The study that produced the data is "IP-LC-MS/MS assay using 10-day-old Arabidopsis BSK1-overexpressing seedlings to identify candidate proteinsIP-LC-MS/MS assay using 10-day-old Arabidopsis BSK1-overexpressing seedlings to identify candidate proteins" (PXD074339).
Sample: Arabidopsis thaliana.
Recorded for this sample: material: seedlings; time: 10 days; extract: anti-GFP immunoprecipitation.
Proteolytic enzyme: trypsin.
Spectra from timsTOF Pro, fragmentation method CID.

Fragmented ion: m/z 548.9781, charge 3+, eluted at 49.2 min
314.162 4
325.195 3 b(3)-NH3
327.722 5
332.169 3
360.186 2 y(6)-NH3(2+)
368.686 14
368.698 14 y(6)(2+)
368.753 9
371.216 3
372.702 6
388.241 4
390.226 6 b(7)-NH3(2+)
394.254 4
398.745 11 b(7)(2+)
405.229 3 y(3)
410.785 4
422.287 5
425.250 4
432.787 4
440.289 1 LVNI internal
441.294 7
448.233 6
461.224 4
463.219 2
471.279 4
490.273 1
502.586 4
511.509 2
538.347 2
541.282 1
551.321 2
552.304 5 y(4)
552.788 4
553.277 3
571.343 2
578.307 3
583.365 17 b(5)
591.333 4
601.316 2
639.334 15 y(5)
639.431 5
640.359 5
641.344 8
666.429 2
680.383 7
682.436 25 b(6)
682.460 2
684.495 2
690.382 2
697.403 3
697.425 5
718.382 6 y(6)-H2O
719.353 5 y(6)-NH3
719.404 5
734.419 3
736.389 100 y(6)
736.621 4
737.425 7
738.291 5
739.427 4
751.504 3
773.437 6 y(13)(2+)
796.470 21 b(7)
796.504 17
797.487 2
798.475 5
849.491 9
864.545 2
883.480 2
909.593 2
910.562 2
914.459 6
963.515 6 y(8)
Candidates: {"VGK(+57.02)QLVNIPSFMVR": "toss-up", "(+57.02)-VGKQLVNIPSFMVR": "long shot"}
Measured neutral mass: 1643.912 Da